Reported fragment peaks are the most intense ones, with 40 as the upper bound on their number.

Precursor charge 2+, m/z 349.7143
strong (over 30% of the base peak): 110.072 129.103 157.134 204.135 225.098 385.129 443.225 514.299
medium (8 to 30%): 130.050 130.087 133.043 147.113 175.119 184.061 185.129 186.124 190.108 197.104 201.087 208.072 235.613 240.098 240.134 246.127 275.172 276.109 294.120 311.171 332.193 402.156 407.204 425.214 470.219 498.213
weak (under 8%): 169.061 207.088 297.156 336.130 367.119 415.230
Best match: ALVT[Dehydrated]GAGK (good)
Modified residues: dehydration on T4
Elemental formula: C31H55N9O9
Mass error: +2.5 ppm
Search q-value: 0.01
Measured neutral mass: 697.414 Da
Residues the ladder does not order: A1-L2
Ions assigned: 147.113 -> y1 | 204.135 -> y2 | 275.172 -> y3 | 332.193 -> y4 | 415.230 -> y5 | 514.299 -> y6 | 185.129 -> b2 | 129.103 -> y1-H2O | 130.087 -> y1-NH3 | 186.124 -> y2-H2O | 157.134 -> a2 | 240.134 -> int. VT[Dehydrated]G | 311.171 -> int. VT[Dehydrated]GA

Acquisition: Organism(s): Mus musculus. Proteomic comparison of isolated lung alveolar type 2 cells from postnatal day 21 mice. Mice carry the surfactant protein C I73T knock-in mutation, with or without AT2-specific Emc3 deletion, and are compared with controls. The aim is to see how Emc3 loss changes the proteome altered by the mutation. Sample conditions: strain: C57BL/6J; material: isolated lung alveolar type 2 cells; genotype: Sftpc I73T knock-in with Emc3 deletion in AT2 cells (I73T/CreERT;Emc3 flox/flox). The digesting enzyme was trypsin. The mass spectrometer used was Q Exactive HF, with HCD as the fragmentation method.